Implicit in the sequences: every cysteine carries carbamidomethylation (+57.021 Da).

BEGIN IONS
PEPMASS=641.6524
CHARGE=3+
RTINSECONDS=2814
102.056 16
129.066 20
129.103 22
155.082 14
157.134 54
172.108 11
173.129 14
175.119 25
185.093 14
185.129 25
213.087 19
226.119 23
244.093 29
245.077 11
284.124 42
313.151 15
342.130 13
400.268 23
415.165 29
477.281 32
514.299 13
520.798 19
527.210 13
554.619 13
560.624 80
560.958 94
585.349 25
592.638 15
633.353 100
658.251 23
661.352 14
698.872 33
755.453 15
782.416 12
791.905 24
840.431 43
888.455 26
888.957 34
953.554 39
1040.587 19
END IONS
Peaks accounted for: y1 (175.119) | y3 (400.268) | y5 (585.349) | y7 (755.453) | y9 (953.554) | y9^2+ (477.281) | y10 (1040.587) | y10^2+ (520.798) | y12^2+ (633.353) | y13^2+ (698.872) | y15^2+ (791.905) | y16^2+ (840.431) | y16^3+ (560.624) | b2 (129.066) | b3 (244.093) | b6 (527.210) | b7 (658.251) | PG internal (155.082) | SP internal (185.093) | DP internal (213.087) | PQ internal (226.119) | PGE internal (284.124) | PQS internal (313.151) | PGEM internal (415.165) | imm. E (102.056) | y16^3+ isotope (560.958)
Suggested sequence: AGDPGEMPQSPTGLGQPKR - confident, 99%
Precursor mass error: +2.0 ppm | Bond coverage: 11 of 18 | Protein's organism: Homo sapiens

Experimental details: Species: Homo sapiens. Sample details: strain: K562; material: nuclear fraction; extract: total protein; method: nanoLC-MS/MS Q Exactive Plus, data-dependent. Digestion: trypsin. Ions fragmented via HCD.